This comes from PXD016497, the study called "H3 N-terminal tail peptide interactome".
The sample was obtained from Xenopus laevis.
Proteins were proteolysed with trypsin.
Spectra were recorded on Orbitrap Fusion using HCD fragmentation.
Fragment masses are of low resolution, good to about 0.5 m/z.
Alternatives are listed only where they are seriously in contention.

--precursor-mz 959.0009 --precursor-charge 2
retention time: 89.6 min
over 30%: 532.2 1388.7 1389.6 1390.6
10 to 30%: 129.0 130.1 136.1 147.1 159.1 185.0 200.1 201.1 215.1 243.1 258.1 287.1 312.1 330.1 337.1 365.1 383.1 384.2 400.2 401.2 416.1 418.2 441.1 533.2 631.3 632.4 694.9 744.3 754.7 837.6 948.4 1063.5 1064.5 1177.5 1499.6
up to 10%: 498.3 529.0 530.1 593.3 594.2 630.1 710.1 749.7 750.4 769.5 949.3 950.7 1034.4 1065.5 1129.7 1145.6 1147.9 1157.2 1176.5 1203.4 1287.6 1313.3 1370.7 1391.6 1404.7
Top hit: ELSAQPDIDGFLVGGASLK (prob. 0.99)
Modified residues: none; Calculated monoisotopic mass: 1915.9891 Da; Error: -1.0 ppm; Cleavages seen: 9 of 18; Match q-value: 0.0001; Precursor neutral mass: 1915.987 Da
Ion assignments:
129.0  y1-H2O
147.1  y1
215.1  a2
243.1  b2 or y2-NH3
312.1  b3-H2O
330.1  b3 or y3-NH3
383.1  b4-H2O
400.2  y4-H2O
418.2  y4
529.0  b5
532.2  y6
533.2  y6 isotope
631.3  y7
694.9  y14++
744.3  y8
948.4  y10
949.3  y10 isotope
1063.5  y11
1176.5  y12
1370.7  y14-H2O
1388.7  y14
1499.6  b15